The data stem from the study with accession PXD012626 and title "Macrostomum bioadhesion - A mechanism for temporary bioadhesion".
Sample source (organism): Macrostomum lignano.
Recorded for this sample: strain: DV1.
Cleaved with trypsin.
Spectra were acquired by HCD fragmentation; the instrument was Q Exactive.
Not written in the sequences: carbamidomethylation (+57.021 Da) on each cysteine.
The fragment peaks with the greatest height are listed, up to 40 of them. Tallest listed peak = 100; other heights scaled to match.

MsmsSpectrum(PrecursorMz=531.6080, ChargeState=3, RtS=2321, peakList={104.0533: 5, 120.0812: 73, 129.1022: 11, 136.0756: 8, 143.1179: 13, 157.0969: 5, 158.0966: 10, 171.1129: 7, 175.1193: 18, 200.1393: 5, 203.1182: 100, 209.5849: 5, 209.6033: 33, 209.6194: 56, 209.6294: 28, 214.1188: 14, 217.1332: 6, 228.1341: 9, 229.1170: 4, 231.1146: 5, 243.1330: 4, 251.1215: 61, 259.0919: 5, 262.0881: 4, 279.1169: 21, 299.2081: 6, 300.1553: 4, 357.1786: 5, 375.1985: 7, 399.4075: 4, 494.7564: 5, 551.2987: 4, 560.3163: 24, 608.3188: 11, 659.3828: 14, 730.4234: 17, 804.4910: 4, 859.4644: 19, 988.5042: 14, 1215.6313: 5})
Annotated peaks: y1 +R (175.1193); y3 +AE (375.1985); y5 +GK (560.3163); y6 +V (659.3828); y7 +A (730.4234); y8 +E (859.4644); y9 +E (988.5042); y9^2+ (494.7564); y10^2+ +I (551.2987); y12 +GG (1215.6313); y12^2+ (608.3188); b2 +FM (279.1169); a2 (251.1215); VG-28 internal (129.1022); GI-28 internal (143.1179); VG internal (157.0969); GI internal (171.1129); KA internal (200.1393); VGG internal (214.1188); GGI internal (228.1341); MV internal (231.1146); IE internal (243.1330); EE internal (259.0919); GIE internal (300.1553); GGIE internal (357.1786); M immonium (104.0533); F immonium (120.0812)
Peptide call: FMVGGIEEAVGKAER
Confidence in the match: very high
Formula: C69H113N19O22S
Bonds covered: 10 of 14
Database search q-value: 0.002
Termini: one end was not made by the enzyme